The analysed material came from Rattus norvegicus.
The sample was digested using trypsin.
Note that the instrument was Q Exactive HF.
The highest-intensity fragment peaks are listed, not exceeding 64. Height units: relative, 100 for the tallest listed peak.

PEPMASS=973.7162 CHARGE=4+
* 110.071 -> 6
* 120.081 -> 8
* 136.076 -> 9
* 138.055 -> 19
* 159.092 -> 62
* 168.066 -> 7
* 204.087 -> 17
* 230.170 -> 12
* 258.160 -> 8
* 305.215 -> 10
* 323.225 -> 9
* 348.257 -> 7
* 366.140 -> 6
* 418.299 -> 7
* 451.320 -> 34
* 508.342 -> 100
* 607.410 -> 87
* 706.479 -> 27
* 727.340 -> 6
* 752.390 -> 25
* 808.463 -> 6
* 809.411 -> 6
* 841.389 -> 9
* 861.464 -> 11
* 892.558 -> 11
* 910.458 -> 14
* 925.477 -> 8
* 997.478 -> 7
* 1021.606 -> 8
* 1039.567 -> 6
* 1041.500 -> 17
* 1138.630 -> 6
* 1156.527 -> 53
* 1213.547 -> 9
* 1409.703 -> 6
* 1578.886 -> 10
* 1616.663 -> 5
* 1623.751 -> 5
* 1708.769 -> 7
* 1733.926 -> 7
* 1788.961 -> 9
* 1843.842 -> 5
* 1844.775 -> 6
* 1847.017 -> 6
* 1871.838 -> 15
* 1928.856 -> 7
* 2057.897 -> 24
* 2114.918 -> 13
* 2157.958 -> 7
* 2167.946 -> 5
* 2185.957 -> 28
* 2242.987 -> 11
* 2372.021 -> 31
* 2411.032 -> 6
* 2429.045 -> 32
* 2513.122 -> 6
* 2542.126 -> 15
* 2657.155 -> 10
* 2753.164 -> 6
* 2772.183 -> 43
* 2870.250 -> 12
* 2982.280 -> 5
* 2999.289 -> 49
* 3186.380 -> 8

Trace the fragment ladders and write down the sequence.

A precursor at m/z 973.7162 with charge 4+ means a neutral mass of 3890.836 Da.

y ladder, read from the C-terminal end, beginning with water plus a proton (19.018):
y1 451.320: +432.302 = K(+304.21)
y2 508.342: +57.022 = G
y3 607.410: +99.068 = V
y4 706.479: +99.069 = V
y5 892.558: +186.079 = W
y6 1021.606: +129.048 = E
End of the y ladder to MH+: 2870.24 = a stretch that the mass alone does not identify

Starting from a proton (1.007), the b series reads from the N-terminus:
b? 752.390: +751.383 = a stretch that the mass alone does not identify
b? 809.411: +57.021 = G
b? 910.458: +101.047 = T
b? 1041.500: +131.042 = M
b? 1156.527: +115.027 = maybe D
b? 1213.547: +57.020 = G
b? 1708.769: +495.222 = a stretch that the mass alone does not identify
b? 1871.838: +163.069 = Y
b? 1928.856: +57.018 = G
b? 2057.897: +129.041 = E
b? 2114.918: +57.021 = G
b? 2185.957: +71.039 = A
b? 2242.987: +57.030 = G
b? 2372.021: +129.034 = E
b? 2429.045: +57.024 = G
b? 2542.126: +113.081 = L/I
b? 2657.155: +115.029 = D
b? 2772.183: +115.028 = D
b? 3186.380: +414.197 = a stretch that the mass alone does not identify

Across the two ladders, b 2772.183 to the complement of y 1021.606: 99.06 = V

These steps get as far as [gap 751.383]GTM[gap 115.027]G[gap 495.222]YGEGAGEGLDDVEWVVGK[+304.2071], leaving the gaps open. Any L could be I.

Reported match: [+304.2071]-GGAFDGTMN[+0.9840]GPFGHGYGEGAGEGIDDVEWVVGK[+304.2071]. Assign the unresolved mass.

[+304.2071]-GGAFD weighs 751.383, for the gap of 751.383.
N[+0.9840] weighs 115.027, for the gap of 115.027.
PFGHG weighs 495.223, for the gap of 495.222.
Peptide mass: 3890.834 Da (calculated).

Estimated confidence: 99%
Ions assigned:
110.071: immonium H
120.081: immonium F
136.076: immonium Y
159.092: immonium W
305.215: tag ion
451.320: y1
508.342: y2
607.410: y3
706.479: y4
752.390: b5
809.411: b6
892.558: y5
910.458: b7
1021.606: y6
1041.500: b8
1156.527: b9
1213.547: b10
1708.769: b15
1843.842: a16
1871.838: b16
1928.856: b17
2057.897: b18
2114.918: b19
2157.958: a20
2167.946: b20-18
2185.957: b20
2242.987: b21
2372.021: b22
2411.032: b23-18
2429.045: b23
2542.126: b24
2657.155: b25
2772.183: b26
2982.280: b28-18
3186.380: b29